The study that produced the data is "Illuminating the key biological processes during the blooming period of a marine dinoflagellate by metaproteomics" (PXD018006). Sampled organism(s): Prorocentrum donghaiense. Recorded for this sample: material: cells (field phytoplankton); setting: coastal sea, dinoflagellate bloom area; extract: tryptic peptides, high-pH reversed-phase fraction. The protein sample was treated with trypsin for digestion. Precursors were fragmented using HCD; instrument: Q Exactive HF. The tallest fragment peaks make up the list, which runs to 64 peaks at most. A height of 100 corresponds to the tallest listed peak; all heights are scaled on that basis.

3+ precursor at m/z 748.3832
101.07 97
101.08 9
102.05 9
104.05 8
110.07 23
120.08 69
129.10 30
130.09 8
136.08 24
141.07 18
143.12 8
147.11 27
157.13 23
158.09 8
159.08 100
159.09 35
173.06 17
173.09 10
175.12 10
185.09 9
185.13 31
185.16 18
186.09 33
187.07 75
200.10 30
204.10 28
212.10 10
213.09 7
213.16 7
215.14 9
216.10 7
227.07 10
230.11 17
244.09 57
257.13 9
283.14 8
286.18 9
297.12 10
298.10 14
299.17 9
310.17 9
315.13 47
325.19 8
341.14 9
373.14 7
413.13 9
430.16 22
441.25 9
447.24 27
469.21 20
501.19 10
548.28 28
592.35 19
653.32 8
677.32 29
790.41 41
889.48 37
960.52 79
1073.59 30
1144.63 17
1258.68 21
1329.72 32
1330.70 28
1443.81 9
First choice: DAQDAQTAIANAIAVLETHYK (0.99)
Formula: C97H155N27O34 | Calculated monoisotopic mass: 2242.1230 Da | Explained intensity: 76% | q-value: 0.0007 | Measured neutral mass: 2242.128 Da
Marked peaks: {"101.07": "immonium Q", "102.05": "immonium E", "110.07": "immonium H", "129.10": "y(1)-H2O", "130.09": "y(1)-NH3", "136.08": "immonium Y", "147.11": "y(1)", "157.13": "int AI-CO", "158.09": "int AN-CO", "159.08": "a(2)", "173.09": "int TA", "185.13": "int AI", "185.16": "int VL-CO", "186.09": "int AN", "187.07": "b(2)", "200.10": "int AQ", "212.10": "int QT-H2O", "213.16": "int VL", "216.10": "int QD-CO", "230.11": "int QT", "244.09": "int QD", "257.13": "int ANA", "286.18": "int TAI", "297.12": "b(3)-H2O", "298.10": "b(3)-NH3", "299.17": "int IAN", "310.17": "y(2)", "315.13": "b(3)", "413.13": "b(4)-NH3", "430.16": "b(4)", "447.24": "y(3)", "501.19": "b(5)", "548.28": "y(4)", "677.32": "y(5)", "790.41": "y(6)", "889.48": "y(7)", "960.52": "y(8)", "1073.59": "y(9)", "1144.63": "y(10)", "1258.68": "y(11)", "1329.72": "y(12)"}